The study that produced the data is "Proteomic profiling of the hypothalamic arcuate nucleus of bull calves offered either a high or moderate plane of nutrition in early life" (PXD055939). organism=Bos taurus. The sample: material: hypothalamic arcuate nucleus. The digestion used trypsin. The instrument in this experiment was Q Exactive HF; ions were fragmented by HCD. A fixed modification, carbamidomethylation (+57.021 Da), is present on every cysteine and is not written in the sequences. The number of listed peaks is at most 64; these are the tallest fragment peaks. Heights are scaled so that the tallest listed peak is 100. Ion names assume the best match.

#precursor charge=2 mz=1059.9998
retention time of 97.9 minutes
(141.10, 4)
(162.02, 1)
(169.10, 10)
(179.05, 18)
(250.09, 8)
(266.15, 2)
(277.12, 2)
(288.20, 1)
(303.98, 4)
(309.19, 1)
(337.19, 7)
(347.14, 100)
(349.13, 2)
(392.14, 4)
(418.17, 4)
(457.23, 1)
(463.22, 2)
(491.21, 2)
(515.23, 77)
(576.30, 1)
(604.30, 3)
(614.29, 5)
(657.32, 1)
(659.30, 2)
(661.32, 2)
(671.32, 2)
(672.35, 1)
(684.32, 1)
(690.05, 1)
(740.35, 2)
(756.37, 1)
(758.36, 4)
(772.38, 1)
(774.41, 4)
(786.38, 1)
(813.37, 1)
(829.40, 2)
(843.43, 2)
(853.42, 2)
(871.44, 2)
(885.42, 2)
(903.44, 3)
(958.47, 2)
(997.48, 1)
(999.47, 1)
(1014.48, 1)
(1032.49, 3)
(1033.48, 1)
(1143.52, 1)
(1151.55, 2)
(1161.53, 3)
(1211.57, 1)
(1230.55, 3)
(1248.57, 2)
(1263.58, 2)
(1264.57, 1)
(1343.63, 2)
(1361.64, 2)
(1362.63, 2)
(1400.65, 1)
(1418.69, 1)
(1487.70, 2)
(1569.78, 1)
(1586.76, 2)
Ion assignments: 179.05 y1 | 250.09 y2 | 347.14 y3 | 418.17 y4 | 515.23 y5 | 614.29 y6 | 758.36 y8 | 871.44 y9 | 958.47 y10 | 277.12 b2 | 392.14 b3 | 491.21 b4 | 604.30 b5 | 661.32 b6 | 774.41 b7 | 903.44 b8 | 1032.49 b9 | 1161.53 b10 | 1248.57 b11 | 1361.64 b12 | 1418.69 b13 | 740.35 y8-H2O | 853.42 y9-H2O | 1014.48 b9-H2O | 1143.52 b10-H2O | 1230.55 b11-H2O | 1343.63 b12-H2O | 1400.65 b13-H2O | 1487.70 b14-H2O | 1586.76 b15-H2O | 463.22 a4 | 576.30 a5 | 141.10 internal-PA-CO | 169.10 internal-PA | 266.15 internal-PAP | 337.19 internal-PAPA | 457.23 internal-EDVL
Plausible peptides: {"FEDVLGLEEESLGSVPAPAC": "99%"}
Elemental formula: C92H143N21O34S
Monoisotopic mass: 2117.9827 Da
Precursor neutral mass: 2117.985 Da
Cleavage: one end was not made by the enzyme
Residues the ladder does not order: F1-E2